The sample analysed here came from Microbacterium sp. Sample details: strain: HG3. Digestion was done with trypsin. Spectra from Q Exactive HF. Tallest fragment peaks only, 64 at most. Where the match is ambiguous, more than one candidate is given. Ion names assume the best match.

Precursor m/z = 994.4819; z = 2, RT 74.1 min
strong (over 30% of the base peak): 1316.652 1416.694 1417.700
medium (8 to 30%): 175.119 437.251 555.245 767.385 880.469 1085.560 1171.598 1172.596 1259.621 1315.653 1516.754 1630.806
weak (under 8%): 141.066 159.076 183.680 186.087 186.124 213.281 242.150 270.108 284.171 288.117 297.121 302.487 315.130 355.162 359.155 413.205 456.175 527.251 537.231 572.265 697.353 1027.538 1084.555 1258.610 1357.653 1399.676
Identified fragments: 175.119 = y1, 437.251 = y3, 767.385 = y6, 880.469 = y7, 1027.538 = y8, 1084.555 = y9, 1171.598 = y10, 1258.610 = y11, 1315.653 = y12, 1416.694 = y13, 159.076 = b2, 288.117 = b3, 359.155 = b4, 572.265 = b6, 1399.676 = y13-NH3, 141.066 = b2-H2O, 270.108 = b3-H2O, 456.175 = b5-NH3, 555.245 = b6-NH3, 186.087 = internal AN, 297.121 = internal EAN-H2O, 315.130 = internal EAN
First choice: GTEANVTGSSGFLAMQYVR
Confidence in the match: 99%
Calculated monoisotopic mass: 1986.9469 Da
Error: +1.2 ppm
Explained intensity: 43%
Bond coverage: 13 of 18
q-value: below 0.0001
Measured neutral mass: 1986.949 Da
Order taken from the database: G1-T2, N5-V6, A14-Q16, Y17-V18